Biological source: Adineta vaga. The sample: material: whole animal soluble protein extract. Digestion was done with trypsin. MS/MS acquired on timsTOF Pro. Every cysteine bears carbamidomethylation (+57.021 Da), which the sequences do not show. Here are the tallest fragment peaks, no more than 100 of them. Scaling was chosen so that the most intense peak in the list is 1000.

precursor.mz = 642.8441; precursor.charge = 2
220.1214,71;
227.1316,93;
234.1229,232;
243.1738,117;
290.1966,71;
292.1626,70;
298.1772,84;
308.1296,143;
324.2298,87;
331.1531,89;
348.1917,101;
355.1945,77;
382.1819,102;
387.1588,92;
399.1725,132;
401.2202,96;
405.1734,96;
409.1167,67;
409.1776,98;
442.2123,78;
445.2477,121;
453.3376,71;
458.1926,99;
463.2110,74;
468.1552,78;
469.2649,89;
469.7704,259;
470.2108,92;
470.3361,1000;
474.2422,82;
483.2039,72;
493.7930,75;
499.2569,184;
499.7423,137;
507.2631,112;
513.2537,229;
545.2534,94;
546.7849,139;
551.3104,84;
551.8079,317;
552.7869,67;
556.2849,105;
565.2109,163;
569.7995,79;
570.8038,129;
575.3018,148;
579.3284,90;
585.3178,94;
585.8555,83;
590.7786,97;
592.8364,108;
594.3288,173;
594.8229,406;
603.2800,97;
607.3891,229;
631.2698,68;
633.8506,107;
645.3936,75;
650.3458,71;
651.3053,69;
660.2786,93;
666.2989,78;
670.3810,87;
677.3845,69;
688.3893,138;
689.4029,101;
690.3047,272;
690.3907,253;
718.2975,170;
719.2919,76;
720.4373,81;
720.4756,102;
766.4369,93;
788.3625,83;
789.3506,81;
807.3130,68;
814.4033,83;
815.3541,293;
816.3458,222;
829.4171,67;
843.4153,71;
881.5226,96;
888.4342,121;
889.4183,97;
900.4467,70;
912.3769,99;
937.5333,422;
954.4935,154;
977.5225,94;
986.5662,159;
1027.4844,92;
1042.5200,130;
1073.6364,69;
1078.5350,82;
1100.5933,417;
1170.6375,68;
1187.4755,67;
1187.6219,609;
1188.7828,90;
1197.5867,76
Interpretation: PSYGCLHPLLK
Probability: 99%
Molecular formula: C59H93N15O15S
Precursor error: +3.1 ppm
Intensity explained: 33%
Cleavages seen: 9 of 10
Peptide ends: one end was not made by the enzyme
Order not fixed by the main ion series: P8-L9
Peak identities: {"470.3361": "y4", "607.3891": "y5", "720.4756": "y6", "937.5333": "y8", "469.2649": "y8²⁺", "1100.5933": "y9", "1187.6219": "y10", "405.1734": "b4", "565.2109": "b5", "815.3541": "b7", "513.2537": "b9²⁺", "569.7995": "b10²⁺", "243.1738": "y2-NH3", "585.3178": "y10-H2O²⁺", "387.1588": "b4-H2O", "660.2786": "b6-H2O", "399.1725": "b7-H2O²⁺", "324.2298": "PLL internal", "468.1552": "SYGC internal"}